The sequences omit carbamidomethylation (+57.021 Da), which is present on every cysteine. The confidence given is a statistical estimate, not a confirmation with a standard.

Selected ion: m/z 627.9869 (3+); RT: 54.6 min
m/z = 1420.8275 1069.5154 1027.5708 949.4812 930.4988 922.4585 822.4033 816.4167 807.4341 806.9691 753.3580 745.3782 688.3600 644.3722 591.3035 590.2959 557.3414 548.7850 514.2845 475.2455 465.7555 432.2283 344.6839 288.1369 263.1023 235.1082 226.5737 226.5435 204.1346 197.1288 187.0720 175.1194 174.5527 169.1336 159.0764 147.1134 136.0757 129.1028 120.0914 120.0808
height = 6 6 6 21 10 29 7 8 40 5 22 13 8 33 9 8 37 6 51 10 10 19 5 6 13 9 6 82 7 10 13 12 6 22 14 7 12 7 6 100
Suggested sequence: ASVLAAHGDPFAGPSTLDR
Reliability: probable
Alternative assignments: none in contention
Molecular formula: C82H128N24O27 | Monoisotopic mass: 1880.9381 Da | Error: +0.4 ppm | Explained intensity: 25% | Bond coverage: 7 of 18 | Neutral mass: 1880.939 Da
Marked peaks: imm F (120.08), b2 (159.08), y1 (175.12), y6++ (344.68), y5 (591.30), y6 (688.36), y7 (745.38), y8 (816.42), b9 (822.40)
Likely co-fragmented peptide: TGFPVYSAPMGK [z=2] - y1 (147.11), y2 (204.13), y4 (432.23), y6 (590.30), y7 (753.36), y9 (949.48)

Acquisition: The sample was prepared from Fomitopsis pinicola. Protein cleavage by trypsin. Source instrument: Orbitrap Exploris 480.